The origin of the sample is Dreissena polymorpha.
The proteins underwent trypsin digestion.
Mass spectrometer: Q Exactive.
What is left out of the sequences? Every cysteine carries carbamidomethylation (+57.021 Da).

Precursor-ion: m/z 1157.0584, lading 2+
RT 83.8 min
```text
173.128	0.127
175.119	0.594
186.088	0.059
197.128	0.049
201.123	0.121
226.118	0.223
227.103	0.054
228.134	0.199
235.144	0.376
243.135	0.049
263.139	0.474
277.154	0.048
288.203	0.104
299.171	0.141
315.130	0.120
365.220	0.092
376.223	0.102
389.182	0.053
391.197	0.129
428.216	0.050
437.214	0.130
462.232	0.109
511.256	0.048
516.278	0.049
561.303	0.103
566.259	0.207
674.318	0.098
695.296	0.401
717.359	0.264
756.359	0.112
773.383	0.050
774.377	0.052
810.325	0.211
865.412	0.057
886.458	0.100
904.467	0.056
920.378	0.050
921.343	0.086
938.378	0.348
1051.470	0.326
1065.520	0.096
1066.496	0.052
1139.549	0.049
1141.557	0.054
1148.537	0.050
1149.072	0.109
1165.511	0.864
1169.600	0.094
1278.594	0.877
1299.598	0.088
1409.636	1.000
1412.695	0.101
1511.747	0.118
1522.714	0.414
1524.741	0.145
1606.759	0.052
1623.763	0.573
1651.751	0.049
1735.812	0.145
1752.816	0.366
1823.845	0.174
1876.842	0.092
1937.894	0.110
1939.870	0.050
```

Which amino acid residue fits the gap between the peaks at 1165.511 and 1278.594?
They sit 113.083 apart, and that matches leucine or isoleucine (L/I) (residue mass 113.084).

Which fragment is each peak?
175.119 = y1, 437.214 = y3, 566.259 = y4, 695.296 = y5, 810.325 = y6, 938.378 = y7, 1051.470 = y8, 1165.511 = y9, 1278.594 = y10, 1409.636 = y11, 1522.714 = y12, 1623.763 = y13, 1752.816 = y14, 1823.845 = y15, 1937.894 = y16, 263.139 = b2, 376.223 = b3, 561.303 = b5, 920.378 = y7-H2O, 773.383 = b7-H2O, 886.458 = b8-H2O, 235.144 = a2, 1148.537 = p-NH3++, 186.088 = int(NA), 228.134 = int(LN), 277.154 = int(YL), 299.171 = int(LNA), 315.130 = int(NAE), 391.197 = int(YLN), 428.216 = int(LNAE), 462.232 = int(YLNA)

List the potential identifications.
- VYLNAETLMLNIQDEEFDR - 0.99

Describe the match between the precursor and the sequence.
theoretical_mz=1157.0570; error=+1.2 ppm.

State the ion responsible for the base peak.
That peak, m/z 1409.636, is y11: the last 11 residues (MLNIQDEEFDR), charge 1+.

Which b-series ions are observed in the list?
b2, b3 and b5.